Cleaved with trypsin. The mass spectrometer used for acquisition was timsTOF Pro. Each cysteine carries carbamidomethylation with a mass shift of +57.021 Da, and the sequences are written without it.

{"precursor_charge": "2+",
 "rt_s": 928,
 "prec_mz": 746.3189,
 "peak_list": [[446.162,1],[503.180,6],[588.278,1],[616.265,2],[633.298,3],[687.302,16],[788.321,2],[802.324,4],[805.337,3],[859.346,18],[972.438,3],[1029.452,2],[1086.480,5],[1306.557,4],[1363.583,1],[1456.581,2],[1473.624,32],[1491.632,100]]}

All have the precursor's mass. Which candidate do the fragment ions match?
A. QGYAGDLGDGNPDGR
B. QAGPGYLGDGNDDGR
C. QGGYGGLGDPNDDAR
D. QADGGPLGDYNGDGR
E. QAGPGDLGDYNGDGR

Pick C, QGGYGGLGDPNDDAR. For the b and y ions, the match counts are 2 for A, 1 for B, 10 for C, 1 for D and 1 for E.

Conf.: near certain
Assigned peaks: 446.16 is b5-NH3, 503.18 is b6-NH3, 616.27 is b7-NH3, 633.30 is b7, 687.30 is y6, 788.32 is b9-NH3, 802.32 is y7, 805.34 is b9, 859.35 is y8, 972.44 is y9, 1029.45 is y10, 1086.48 is y11, 1306.56 is y13, 1363.58 is y14, 1491.63 is precursor